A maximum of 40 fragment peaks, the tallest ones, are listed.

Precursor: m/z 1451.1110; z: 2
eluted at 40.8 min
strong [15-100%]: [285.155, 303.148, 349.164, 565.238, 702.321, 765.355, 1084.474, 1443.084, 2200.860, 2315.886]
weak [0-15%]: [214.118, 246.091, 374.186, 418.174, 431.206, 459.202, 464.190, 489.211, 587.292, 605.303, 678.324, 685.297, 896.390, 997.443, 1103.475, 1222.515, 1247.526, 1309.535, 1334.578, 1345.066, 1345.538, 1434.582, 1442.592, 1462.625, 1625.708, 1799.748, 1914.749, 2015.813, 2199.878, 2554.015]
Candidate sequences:
- NVAC(pam)KN(deam)GQTNC(pam)YQSYSTMSITDC(pam)R - 80%
- NVAC(pam)KNGQTN(deam)C(pam)YQSYSTMSITDC(pam)R - 15%
Precursor neutral mass: 2900.207 Da
Fragment matches for the first candidate:
349.16,y2
702.32,b6
1443.08,prec-17^2 isotope
565.24,y4
303.15,C(pam)K internal
765.36,y6
285.16,b3
1084.47,y9
459.20,b4
214.12,b2
246.09,AC(pam) internal
1334.58,y11
1442.59,prec-17^2
997.44,y8
1799.75,y14
464.19,y3
1462.63,y12
896.39,y7
678.32,y5
489.21,AC(pam)KN(deam) internal
374.19,AC(pam)K internal
1247.53,y10
418.17,C(pam)KN(deam) internal
431.21,a4
685.30,b6-17
587.29,b5

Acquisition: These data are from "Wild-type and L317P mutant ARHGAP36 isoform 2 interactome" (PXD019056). Sample from Mus musculus. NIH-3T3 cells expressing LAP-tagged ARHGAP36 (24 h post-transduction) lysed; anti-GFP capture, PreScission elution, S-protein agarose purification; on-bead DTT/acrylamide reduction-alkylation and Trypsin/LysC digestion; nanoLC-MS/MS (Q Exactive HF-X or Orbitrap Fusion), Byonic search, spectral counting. Digestion enzyme: trypsin.